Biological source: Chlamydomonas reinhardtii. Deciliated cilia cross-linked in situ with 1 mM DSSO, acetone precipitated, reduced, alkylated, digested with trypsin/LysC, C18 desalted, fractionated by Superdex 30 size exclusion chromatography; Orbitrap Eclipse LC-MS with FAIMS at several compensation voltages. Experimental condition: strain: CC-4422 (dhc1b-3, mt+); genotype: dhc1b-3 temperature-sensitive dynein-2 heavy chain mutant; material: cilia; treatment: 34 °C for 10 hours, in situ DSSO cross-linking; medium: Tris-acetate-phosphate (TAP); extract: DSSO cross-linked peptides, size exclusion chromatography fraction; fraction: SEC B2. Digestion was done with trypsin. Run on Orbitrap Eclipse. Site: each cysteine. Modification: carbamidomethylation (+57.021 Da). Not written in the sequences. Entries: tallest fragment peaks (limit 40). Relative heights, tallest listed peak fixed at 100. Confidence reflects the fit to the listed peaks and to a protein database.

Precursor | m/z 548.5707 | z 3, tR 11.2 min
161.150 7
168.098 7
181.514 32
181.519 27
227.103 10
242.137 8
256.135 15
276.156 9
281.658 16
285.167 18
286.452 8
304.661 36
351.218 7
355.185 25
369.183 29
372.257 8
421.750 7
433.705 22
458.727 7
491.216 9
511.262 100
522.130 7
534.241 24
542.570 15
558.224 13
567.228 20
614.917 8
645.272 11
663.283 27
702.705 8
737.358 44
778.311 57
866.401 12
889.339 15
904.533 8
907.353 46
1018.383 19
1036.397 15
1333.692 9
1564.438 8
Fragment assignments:
| m/z | ion |
|---|---|
| 276.156 | y2 |
| 534.241 | y4 |
| 663.283 | y5 |
| 778.311 | y6 |
| 907.353 | y7 |
| 1036.397 | y8 |
| 567.228 | y9++ |
| 285.167 | b3 |
| 511.262 | b5 |
| 256.135 | b5++ |
| 304.661 | b6++ |
| 737.358 | b7 |
| 369.183 | b7++ |
| 866.401 | b8 |
| 433.705 | b8++ |
| 491.216 | b9++ |
| 645.272 | y5-H2O |
| 889.339 | y7-H2O |
| 1018.383 | y8-H2O |
| 558.224 | y9-H2O++ |
| 542.570 | prec-H2O+++ |
| 227.103 | int PE |
Top candidate: AGRPEPEEDEEEEK, very strong
Calculated monoisotopic mass: 1642.6958 Da | Intensity explained: 73% | Cleavages seen: 8 of 13 | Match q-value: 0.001 | Protein's organism: Chlamydomonas reinhardtii | Measured neutral mass: 1642.690 Da